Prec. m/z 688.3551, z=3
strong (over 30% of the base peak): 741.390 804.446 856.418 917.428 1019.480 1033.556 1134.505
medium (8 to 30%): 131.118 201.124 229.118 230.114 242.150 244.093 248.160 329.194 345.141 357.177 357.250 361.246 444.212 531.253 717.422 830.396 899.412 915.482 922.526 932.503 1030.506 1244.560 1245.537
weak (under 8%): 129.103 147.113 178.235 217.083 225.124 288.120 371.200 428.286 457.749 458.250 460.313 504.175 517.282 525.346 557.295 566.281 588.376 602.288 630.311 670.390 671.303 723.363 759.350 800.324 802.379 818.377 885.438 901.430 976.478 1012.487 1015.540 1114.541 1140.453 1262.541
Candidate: VESDKAEASITQSEQVITK (0.99)
Mods: none
Formula: C86H147N23O35
Calculated mass: 2062.0430 Da
Share of listed intensity explained: 42%
Bonds covered: 14 of 18
Species: Trichoplusia ni
Residues whose order the peaks leave open: V1-E2, S3-A6
Peaks accounted for: 129.10 [y1-H2O] | 147.11 [y1] | 201.12 [a2] | 229.12 [b2] | 248.16 [y2] | 288.12 [int. EAS] | 345.14 [int. QSE] | 357.18 [int. EQV] | 361.25 [y3] | 444.21 [int. DKAE] | 457.75 [y8-H2O(2+)] | 458.25 [y8-NH3(2+)] | 460.31 [y4] | 517.28 [y9(2+)] | 566.28 [b11(2+)] | 588.38 [y5] | 630.31 [b6] | 717.42 [y6] | 759.35 [b7] | 802.38 [b15(2+)] | 804.45 [y7] | 830.40 [b8] | 899.41 [b9-H2O] | 915.48 [y8-NH3] | 917.43 [b9] | 932.50 [y8] | 1012.49 [b10-H2O] | 1015.54 [y9-H2O] | 1030.51 [b10] | 1033.56 [y9] | 1114.54 [b11-NH3]

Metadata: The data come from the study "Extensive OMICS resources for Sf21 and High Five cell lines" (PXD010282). Species in the dataset: Spodoptera frugiperda and Trichoplusia ni. Conditions of this sample: strain: High Five; material: cells; extract: tryptic peptides, high pH reversed-phase prefractionated; method: MaxQuant Andromeda peak list, HCD FTMS. The digestion used trypsin. Multiply charged fragments may be listed at their singly charged m/z, since the data were charge-deconvoluted.